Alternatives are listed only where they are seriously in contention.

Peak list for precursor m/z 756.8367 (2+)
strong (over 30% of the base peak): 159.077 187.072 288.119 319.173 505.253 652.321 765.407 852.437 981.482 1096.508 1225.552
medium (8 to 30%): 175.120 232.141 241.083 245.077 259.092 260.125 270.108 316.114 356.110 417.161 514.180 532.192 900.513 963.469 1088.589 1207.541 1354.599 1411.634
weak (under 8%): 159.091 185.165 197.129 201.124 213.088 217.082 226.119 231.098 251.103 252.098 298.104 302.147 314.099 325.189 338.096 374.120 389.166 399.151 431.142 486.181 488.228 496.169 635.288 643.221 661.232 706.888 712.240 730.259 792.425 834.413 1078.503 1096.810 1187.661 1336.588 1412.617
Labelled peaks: 175.120 [y(1)], 232.141 [y(2)], 319.173 [y(3)], 505.253 [y(4)], 652.321 [y(5)], 765.407 [y(6)], 852.437 [y(7)], 981.482 [y(8)], 1096.508 [y(9)], 1225.552 [y(10)], 1354.599 [y(11)], 159.077 [b(2)], 288.119 [b(3)], 417.161 [b(4)], 532.192 [b(5)], 661.232 [b(6)], 302.147 [y(3)-NH3], 488.228 [y(4)-NH3], 963.469 [y(8)-H2O], 1078.503 [y(9)-H2O], 1207.541 [y(10)-H2O], 1336.588 [y(11)-H2O], 270.108 [b(3)-H2O], 399.151 [b(4)-H2O], 514.180 [b(5)-H2O], 643.221 [b(6)-H2O], 730.259 [b(7)-H2O], 260.125 [a(3)], 389.166 [a(4)], 187.072 [internal GE], 201.124 [internal SL], 217.082 [internal ES], 231.098 [internal EE-CO], 241.083 [internal EE-H2O], 245.077 [internal ED], 259.092 [internal EE], 298.104 [internal GEE-H2O], 316.114 [internal GEE], 356.110 [internal EED-H2O], 374.120 [internal EED], 431.142 [internal GEED], 159.091 [immonium W]
Top hit: TGEEDESLFWSGR
Estimated probability: 99%
Elemental formula: C65H93N17O25; Mass error: +4.0 ppm; Explained intensity: 90%; Measured neutral mass: 1511.659 Da

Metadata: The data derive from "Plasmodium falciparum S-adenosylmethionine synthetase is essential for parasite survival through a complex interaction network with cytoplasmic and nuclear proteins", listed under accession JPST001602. Recorded for this sample: organism: Plasmodium falciparum; strain: NF54; extract: streptavidin pull-down of biotinylated proteins; method: nanoLC-MS/MS Orbitrap Exploris 480 DDA positive mode. The proteins had been digested by trypsin. Which fragmentation method? HCD.